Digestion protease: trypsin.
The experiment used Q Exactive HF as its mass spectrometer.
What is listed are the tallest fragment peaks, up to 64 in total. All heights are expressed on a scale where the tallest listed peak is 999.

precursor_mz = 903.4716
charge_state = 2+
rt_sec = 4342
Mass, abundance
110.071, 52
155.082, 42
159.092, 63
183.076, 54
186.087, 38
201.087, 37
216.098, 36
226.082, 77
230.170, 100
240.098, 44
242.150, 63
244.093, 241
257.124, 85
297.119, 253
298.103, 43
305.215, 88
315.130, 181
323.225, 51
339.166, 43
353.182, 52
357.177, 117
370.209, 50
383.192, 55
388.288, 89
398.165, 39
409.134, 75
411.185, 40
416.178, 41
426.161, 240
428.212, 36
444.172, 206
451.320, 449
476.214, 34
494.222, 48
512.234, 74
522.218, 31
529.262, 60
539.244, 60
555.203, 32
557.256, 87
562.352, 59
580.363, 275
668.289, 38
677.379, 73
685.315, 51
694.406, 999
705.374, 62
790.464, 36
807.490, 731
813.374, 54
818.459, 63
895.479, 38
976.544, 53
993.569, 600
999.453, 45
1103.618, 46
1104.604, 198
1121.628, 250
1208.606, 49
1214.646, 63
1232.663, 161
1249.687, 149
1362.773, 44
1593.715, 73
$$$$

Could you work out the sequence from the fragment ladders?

The precursor is at m/z 903.4716, its charge is 2+, and its neutral mass is 1804.929 Da.

We read the y series from the C-terminus, starting from water plus a proton (19.018):
y1 451.320: +432.302 = K(+304.21)
y2 580.363: +129.043 = E
y3 694.406: +114.043 = N
y4 807.490: +113.084 = L/I
y5 993.569: +186.079 = W
y6 1121.628: +128.059 = Q
y7 1249.687: +128.059 = Q
y8 1362.773: +113.086 = L/I
Step from the final y ion to the whole peptide (MH+): 443.16 = a stretch of undetermined residues

b ions: N-terminus first, starting mass one proton (1.007):
b2 201.087: +200.080 = possibly A + E
b3 315.130: +114.043 = N
b4 444.172: +129.042 = E
b5 557.256: +113.084 = L/I
b6 685.315: +128.059 = Q
b7 813.374: +128.059 = Q
b8 999.453: +186.079 = W

Combined: <gap 200.080>NELQQWLNEK(+304.21). These steps give only the mass of each gap. L = Leu or Ile.

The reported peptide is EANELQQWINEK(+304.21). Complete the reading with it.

200.080: EA, 200.080 by calculation
Whole peptide: calculated 1804.928 Da, measured 1804.929.

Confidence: 0.99
Peaks accounted for:
| m/z | ion |
|---|---|
| 159.092 | imm(W) |
| 183.076 | b2-H2O |
| 186.087 | int AN |
| 201.087 | b2 |
| 216.098 | int NE-CO |
| 226.082 | int NE-H2O |
| 242.150 | int LQ |
| 244.093 | int NE |
| 257.124 | int QQ |
| 297.119 | b3-H2O |
| 298.103 | b3-NH3 |
| 305.215 | tag ion |
| 315.130 | b3 |
| 339.166 | int NEL-H2O |
| 357.177 | int NEL |
| 370.209 | int LQQ |
| 416.178 | a4 |
| 426.161 | b4-H2O |
| 428.212 | int ANEL |
| 444.172 | b4 |
| 451.320 | y1 |
| 529.262 | a5 |
| 539.244 | b5-H2O |
| 557.256 | b5 |
| 562.352 | y2-H2O |
| 580.363 | y2 |
| 668.289 | b6-NH3 |
| 677.379 | y3-NH3 |
| 685.315 | b6 |
| 694.406 | y3 |
| 790.464 | y4-NH3 |
| 807.490 | y4 |
| 813.374 | b7 |
| 976.544 | y5-NH3 |
| 993.569 | y5 |
| 999.453 | b8 |
| 1103.618 | y6-H2O |
| 1104.604 | y6-NH3 |
| 1121.628 | y6 |
| 1232.663 | y7-NH3 |
| 1249.687 | y7 |
| 1362.773 | y8 |